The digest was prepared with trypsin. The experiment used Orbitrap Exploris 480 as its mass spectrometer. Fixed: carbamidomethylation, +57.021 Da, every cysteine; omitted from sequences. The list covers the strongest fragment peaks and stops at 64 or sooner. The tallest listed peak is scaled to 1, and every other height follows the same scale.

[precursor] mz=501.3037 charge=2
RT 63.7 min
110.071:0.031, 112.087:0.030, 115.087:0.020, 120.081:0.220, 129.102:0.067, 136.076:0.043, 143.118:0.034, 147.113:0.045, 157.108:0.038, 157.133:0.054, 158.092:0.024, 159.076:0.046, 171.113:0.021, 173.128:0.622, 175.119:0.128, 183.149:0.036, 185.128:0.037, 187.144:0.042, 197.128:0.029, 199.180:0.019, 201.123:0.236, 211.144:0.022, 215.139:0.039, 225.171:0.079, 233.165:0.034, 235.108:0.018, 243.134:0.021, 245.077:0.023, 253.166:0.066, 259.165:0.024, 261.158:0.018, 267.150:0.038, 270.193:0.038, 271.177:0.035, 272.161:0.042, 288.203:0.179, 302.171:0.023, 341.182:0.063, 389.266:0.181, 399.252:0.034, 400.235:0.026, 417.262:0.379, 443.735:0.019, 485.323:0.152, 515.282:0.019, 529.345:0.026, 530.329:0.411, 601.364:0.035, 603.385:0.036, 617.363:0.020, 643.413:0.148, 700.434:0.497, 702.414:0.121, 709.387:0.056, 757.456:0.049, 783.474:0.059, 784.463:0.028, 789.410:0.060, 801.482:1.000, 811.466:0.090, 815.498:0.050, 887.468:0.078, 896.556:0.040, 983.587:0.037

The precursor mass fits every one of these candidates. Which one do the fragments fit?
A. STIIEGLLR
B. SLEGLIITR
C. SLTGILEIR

C = SLTGILEIR. Looking at matched b and y ions, we get 4 for A, 3 for B and 8 for C.

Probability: 0.99
Marked peaks:
y1+: 175.12
y2+: 288.20
y4+: 530.33
y5+: 643.41
y6+: 700.43
y7+: 801.48
b2+: 201.12
b3+: 302.17
y1-H2O+: 157.11
y1-NH3+: 158.09
y2-H2O+: 270.19
y2-NH3+: 271.18
y7-H2O+: 783.47
y7-NH3+: 784.46
y8-H2O+: 896.56
b4-H2O+: 341.18
a2+: 173.13
GI-CO internal: 143.12
TG internal: 159.08
GI internal: 171.11
LT-CO internal: 187.14
LT-H2O internal: 197.13
LT internal: 215.14
LE internal: 243.13
LTG internal: 272.16
imm. R-NH3: 112.09